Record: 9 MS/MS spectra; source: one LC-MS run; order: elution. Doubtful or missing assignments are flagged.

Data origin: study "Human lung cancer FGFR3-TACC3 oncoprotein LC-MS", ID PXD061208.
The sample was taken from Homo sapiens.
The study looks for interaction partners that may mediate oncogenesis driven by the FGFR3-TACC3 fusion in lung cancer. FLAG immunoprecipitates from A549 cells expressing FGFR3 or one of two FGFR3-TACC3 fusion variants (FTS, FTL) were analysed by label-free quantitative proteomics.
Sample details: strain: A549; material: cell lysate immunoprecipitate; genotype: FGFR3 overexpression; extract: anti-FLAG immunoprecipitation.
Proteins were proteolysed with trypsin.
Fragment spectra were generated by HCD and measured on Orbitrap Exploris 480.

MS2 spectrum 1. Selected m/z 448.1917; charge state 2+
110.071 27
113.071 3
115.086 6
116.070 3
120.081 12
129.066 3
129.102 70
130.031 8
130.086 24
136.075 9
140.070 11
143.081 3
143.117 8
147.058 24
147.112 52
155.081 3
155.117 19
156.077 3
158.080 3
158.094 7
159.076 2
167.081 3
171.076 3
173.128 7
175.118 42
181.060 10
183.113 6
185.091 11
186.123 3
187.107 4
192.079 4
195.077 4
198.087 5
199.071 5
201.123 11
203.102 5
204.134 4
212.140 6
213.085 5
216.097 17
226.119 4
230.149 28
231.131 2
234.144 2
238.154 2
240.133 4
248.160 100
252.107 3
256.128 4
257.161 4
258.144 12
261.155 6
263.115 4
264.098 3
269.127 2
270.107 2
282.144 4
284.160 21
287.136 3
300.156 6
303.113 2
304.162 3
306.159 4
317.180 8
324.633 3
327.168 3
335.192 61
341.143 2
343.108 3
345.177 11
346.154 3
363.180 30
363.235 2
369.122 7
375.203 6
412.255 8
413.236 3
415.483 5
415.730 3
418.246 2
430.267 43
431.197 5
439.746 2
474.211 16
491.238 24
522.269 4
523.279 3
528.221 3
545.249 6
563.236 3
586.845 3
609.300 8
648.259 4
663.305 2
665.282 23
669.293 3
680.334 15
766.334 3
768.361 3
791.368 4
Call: ETC[+71.0371]QGMR, probable, 90%
Protein's organism: Homo sapiens
Measured neutral mass: 894.369 Da
Assigned peaks:
y1	175.118
y2	306.159
y3	363.180
y4	491.238
y5	665.282
y6	766.334
y1-NH3	158.094
y3-NH3	346.154
y4-NH3	474.211
y5-NH3	648.259
y5-NH3++	324.633
b2-H2O	213.085
a2	203.102

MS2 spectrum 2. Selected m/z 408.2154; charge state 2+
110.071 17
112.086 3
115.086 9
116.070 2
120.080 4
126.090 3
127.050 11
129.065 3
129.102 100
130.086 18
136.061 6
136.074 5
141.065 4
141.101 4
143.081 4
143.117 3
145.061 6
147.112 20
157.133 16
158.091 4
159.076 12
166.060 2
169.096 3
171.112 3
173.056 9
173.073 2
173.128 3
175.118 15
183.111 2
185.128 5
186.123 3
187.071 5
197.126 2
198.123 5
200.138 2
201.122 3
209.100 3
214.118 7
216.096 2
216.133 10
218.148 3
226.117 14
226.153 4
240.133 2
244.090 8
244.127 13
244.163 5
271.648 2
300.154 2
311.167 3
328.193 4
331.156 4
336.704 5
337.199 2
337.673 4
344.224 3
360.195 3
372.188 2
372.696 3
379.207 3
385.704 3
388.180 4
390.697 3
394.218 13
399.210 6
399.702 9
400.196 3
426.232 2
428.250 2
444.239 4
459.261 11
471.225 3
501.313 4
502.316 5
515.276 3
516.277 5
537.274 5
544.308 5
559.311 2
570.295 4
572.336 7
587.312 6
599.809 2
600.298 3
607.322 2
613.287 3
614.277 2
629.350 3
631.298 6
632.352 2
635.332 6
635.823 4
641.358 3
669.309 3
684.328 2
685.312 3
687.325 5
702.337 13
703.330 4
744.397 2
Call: QDKEAPK, outside chance, 30%
Measured neutral mass: 814.416 Da
Assigned peaks:
y1	147.112
y2	244.163
y4	444.239
y5	572.336
b2	244.090
b3	372.188
b6	669.309
y1-H2O	129.102
y1-NH3	130.086
y2-H2O	226.153
y4-H2O	426.232
a2	216.096
precursor-H2O++	399.210
precursor-NH3++	399.702

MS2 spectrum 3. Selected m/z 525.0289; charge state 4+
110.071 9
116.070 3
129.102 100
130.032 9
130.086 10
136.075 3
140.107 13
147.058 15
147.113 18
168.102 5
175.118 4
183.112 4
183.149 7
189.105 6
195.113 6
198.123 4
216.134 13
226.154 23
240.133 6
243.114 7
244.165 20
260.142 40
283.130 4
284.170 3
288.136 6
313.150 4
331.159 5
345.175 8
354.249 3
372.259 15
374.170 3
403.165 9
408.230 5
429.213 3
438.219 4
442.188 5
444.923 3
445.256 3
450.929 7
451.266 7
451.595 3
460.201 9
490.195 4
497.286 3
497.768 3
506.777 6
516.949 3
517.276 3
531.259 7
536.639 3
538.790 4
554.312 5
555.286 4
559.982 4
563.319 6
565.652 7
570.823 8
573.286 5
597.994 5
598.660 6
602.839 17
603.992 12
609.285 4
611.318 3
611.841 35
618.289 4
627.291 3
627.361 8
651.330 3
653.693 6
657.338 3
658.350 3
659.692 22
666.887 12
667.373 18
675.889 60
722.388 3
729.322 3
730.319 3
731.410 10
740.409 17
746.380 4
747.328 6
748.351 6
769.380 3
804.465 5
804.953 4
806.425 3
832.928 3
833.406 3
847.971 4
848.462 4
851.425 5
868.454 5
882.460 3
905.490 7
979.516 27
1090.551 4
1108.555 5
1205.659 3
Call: C[+71.0371]IDSKEPIERPEEKPKK, probable, 90%
Protein's organism: Homo sapiens
Measured neutral mass: 2096.086 Da
Assigned peaks:
y1	147.113
y3	372.259
y9++	570.823
y10++	627.361
y11++	675.889
y11+++	450.929
y12++	740.409
y13++	804.465
y13+++	536.639
y14++	847.971
y14+++	565.652
y15++	905.490
y15+++	603.992
b2	288.136
b3	403.165
b4	490.195
b5	618.289
b6	747.328
b6++	374.170
y1-H2O	129.102
y1-NH3	130.086
y3-H2O	354.249
y11-H2O++	666.887
y11-NH3++	667.373
y12-H2O++	731.410
b6-H2O	729.322
a1	147.058
a2	260.142
DSK-H2O internal	313.150
DSK internal	331.159
SKE internal	345.175
DSKE internal	460.201
y11+++ isotope	451.266

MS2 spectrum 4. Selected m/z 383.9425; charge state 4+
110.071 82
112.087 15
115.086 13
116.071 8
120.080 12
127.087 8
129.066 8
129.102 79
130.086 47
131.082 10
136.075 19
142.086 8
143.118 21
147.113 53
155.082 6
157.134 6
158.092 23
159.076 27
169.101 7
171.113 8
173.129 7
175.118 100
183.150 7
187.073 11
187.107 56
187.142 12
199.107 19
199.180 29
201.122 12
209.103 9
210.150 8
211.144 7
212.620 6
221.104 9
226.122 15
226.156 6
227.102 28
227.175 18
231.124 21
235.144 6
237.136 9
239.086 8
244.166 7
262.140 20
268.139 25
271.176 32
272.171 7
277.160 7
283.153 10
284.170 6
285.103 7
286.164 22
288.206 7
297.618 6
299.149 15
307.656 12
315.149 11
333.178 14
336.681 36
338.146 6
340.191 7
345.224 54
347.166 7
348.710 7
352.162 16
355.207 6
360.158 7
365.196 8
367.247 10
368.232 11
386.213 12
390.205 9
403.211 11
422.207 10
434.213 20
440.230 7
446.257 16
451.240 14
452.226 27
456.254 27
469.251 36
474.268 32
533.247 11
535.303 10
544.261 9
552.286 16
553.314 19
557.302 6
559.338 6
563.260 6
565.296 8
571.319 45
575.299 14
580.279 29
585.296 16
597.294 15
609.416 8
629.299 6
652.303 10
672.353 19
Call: DVHM[Oxidation]PKHPELADK, secure, 99%
Mods: oxidation on M4
Molecular formula: C66H105N19O21S
Backbone bonds with an ion: 9 of 12
Measured neutral mass: 1531.741 Da
Residues whose order the peaks leave open: D1-V2, M4-P5, K6-H7
Assigned peaks:
y1	147.113
y2	262.140
y3	333.178
y4	446.257
y5	575.299
y6	672.353
y6++	336.681
y8++	469.251
y11+++	440.230
b3	352.162
b9++	544.261
y1-H2O	129.102
y1-NH3	130.086
y5-H2O	557.302
b7-H2O++	422.207
a2	187.107
imm H	110.071

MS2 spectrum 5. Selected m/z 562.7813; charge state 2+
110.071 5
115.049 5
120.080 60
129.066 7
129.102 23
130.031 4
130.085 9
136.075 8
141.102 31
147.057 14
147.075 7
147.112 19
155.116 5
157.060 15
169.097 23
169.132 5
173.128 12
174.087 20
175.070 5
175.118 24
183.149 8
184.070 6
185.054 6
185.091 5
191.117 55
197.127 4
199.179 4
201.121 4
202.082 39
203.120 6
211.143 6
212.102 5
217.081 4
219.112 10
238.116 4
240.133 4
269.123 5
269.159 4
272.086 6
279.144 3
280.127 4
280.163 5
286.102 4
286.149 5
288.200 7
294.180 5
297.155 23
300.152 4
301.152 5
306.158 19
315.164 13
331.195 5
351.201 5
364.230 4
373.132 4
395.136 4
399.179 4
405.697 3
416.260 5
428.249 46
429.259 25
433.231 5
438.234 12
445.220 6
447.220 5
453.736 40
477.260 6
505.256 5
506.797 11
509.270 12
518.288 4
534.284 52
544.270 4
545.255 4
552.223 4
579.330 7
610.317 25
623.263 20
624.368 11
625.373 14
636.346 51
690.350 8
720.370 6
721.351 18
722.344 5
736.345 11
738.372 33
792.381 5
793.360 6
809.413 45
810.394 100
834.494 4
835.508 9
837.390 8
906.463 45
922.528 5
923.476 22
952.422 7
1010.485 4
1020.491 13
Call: NSLC[+71.0371]GYQIR, probable, 90%
Protein's organism: Homo sapiens
Measured neutral mass: 1123.548 Da
Assigned peaks:
y1	175.118
y2	288.200
y3	416.260
y4	579.330
y5	636.346
y6	810.394
y6++	405.697
y7	923.476
b2	202.082
b3	315.164
y6-NH3	793.360
y7-NH3	906.463
y7-NH3++	453.736
b2-H2O	184.070
b2-NH3	185.054
b3-H2O	297.155
a2	174.087
C[+71.0371]GY internal	395.136
imm Y	136.075
Probable co-eluting peptide: AFPAQTASGFK, 2+, precursor 562.79. Ions: y1 147.112, b2 219.112, y2 294.180, y3 351.201, y4 438.234, y5 509.270, y6 610.317, y7 738.372, y8 809.413

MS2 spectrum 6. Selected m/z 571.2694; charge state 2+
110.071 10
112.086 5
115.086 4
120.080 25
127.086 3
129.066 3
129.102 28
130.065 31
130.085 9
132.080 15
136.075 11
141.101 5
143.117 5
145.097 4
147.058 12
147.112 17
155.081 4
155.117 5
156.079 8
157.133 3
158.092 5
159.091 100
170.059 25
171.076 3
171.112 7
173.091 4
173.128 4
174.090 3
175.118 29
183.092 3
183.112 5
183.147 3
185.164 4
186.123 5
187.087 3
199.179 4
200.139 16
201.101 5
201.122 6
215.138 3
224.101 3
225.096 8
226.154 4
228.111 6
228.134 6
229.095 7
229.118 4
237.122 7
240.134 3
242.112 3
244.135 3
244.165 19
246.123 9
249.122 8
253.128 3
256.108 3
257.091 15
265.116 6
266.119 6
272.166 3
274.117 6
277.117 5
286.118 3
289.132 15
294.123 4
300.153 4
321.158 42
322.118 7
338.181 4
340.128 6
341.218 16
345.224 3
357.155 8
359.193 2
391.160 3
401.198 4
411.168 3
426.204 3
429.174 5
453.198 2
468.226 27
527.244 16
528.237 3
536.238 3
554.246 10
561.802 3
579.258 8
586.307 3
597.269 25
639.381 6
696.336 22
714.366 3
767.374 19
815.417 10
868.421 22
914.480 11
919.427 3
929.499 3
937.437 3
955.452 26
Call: WSTAVEFC[+71.0371]K, probable, 90%
Protein's organism: Homo sapiens
Measured neutral mass: 1140.524 Da
Assigned peaks:
y1	147.112
y2	321.158
y3	468.226
y4	597.269
y5	696.336
y6	767.374
y7	868.421
y8	955.452
b2	274.117
y1-H2O	129.102
y1-NH3	130.085
y4-H2O	579.258
y7-NH3++	426.204
y8-H2O	937.437
b2-H2O	256.108
b3-H2O	357.155
a2	246.123
AVE internal	300.153
STAV internal	359.193
imm F	120.080
imm W	159.091

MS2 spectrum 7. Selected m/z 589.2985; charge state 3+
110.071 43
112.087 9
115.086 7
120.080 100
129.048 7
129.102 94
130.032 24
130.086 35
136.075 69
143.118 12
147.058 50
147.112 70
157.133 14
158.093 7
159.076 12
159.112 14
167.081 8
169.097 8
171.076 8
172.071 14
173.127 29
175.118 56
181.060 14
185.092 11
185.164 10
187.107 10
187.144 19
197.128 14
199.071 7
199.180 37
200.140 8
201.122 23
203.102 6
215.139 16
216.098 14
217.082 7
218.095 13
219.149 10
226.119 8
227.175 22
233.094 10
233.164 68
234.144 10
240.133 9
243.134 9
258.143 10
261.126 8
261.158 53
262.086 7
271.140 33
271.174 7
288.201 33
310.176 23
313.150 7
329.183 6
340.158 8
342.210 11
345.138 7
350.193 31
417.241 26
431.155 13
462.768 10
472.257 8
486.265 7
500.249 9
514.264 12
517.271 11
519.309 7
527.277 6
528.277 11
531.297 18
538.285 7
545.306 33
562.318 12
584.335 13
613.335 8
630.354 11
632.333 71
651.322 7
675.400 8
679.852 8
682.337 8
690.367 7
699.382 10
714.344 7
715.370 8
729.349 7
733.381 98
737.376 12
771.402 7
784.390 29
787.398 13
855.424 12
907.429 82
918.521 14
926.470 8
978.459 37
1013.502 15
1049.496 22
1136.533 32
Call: IFVGNVSAAC[+71.0371]TSQELR, probable, 90%
Protein's organism: Homo sapiens
Measured neutral mass: 1764.874 Da
Assigned peaks:
y1	175.118
y2	288.201
y3	417.241
y4	545.306
y5	632.333
y6	733.381
y7	907.429
y8	978.459
y9	1049.496
y10	1136.533
b2	261.158
b5	531.297
b6	630.354
y1-NH3	158.093
y2-NH3	271.174
y4-NH3	528.277
y6-H2O	715.370
b5-NH3	514.264
b6-NH3	613.335
b7-H2O	699.382
b8-NH3	771.402
a2	233.164
VSA-H2O internal	240.133
VSA internal	258.143
VGN internal	271.140
VSAA internal	329.183
SQE internal	345.138
imm R-NH3	112.087
imm F	120.080

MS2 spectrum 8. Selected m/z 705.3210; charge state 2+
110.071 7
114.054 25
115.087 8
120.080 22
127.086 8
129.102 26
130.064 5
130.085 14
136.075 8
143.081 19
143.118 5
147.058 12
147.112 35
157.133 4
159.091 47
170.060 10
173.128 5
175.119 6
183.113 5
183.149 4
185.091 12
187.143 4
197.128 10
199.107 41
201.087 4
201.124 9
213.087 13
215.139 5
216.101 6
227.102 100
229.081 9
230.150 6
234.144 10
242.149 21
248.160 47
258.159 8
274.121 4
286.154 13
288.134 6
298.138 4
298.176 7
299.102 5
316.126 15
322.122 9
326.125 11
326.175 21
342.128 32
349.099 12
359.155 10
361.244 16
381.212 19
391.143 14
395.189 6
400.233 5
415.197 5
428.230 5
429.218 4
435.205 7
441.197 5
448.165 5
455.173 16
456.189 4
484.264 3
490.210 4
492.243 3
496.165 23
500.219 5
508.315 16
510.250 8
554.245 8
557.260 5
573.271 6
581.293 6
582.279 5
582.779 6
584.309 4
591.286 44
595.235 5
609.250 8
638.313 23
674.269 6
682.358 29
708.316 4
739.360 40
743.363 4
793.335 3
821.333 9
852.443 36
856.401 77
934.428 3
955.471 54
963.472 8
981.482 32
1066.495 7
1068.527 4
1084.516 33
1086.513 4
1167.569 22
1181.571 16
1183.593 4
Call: [+42.0106]-ADPEVC[+71.0371]C[+71.0371]FITK, probable, 90%
Protein's organism: Homo sapiens
Measured neutral mass: 1408.627 Da
Assigned peaks:
y1	147.112
y2	248.160
y3	361.244
y4	508.315
y5	682.358
y6	856.401
y7	955.471
y8	1084.516
y9	1181.571
y9++	591.286
b1	114.054
b2	229.081
b4	455.173
b5	554.245
y1-H2O	129.102
y1-NH3	130.085
y2-H2O	230.150
y8-H2O	1066.495
y9-H2O++	582.279
y9-NH3++	582.779
a2	201.087
a3	298.138
DPE internal	342.128
C[+71.0371]FI internal	435.205
DPEV internal	441.197
VC[+71.0371]C[+71.0371] internal	448.165
C[+71.0371]C[+71.0371]F internal	496.165
PEVC[+71.0371] internal	500.219
VC[+71.0371]C[+71.0371]F internal	595.235
C[+71.0371]C[+71.0371]FI internal	609.250
PEVC[+71.0371]C[+71.0371]F internal	821.333
imm F	120.080
Probable co-eluting peptide: AAVWEITGAEFSK, 2+, precursor 704.86. Ions: b2 143.081, y2 234.144, b3 242.149, y3 381.212, b4 428.230, y4 510.250, y5 581.293, y6 638.313, y7 739.360, y8 852.443, y9 981.482, y10 1167.569

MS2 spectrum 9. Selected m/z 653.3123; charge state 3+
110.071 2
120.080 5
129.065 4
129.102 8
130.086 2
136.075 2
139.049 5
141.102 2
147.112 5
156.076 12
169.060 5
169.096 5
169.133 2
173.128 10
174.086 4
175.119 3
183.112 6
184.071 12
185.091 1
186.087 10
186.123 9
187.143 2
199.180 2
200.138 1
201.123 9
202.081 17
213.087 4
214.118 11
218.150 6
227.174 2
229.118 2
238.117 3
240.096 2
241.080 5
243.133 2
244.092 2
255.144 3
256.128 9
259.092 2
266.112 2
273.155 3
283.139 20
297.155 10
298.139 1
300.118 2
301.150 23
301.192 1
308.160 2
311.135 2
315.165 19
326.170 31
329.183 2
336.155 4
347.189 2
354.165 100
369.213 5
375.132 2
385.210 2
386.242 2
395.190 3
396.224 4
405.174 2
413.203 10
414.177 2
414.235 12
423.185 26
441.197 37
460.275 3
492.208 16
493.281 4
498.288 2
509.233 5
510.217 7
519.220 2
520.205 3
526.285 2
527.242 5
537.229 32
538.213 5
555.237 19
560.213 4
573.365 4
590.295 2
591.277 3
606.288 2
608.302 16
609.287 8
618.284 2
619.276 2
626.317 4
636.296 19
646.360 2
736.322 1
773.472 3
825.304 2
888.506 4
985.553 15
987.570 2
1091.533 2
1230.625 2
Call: GQMDQPANMPDSILLEAK, probable, 90%
Mods: none
Molecular formula: C82H136N22O29S2
Backbone bonds with an ion: 11 of 17
Protein's organism: Homo sapiens
Measured neutral mass: 1956.915 Da
Residues whose order the peaks leave open: G1-Q2, M3-Q5, P6-A7, N8-M9, S12-I13
Assigned peaks:
y1	147.112
y2	218.150
y3	347.189
y4	460.275
y5	573.365
y7	773.472
y8	888.506
y9	985.553
y9++	493.281
y11	1230.625
b2	186.087
b5	560.213
y1-H2O	129.102
y1-NH3	130.086
y2-H2O	200.138
y2-NH3	201.123
y3-H2O	329.183
b2-NH3	169.060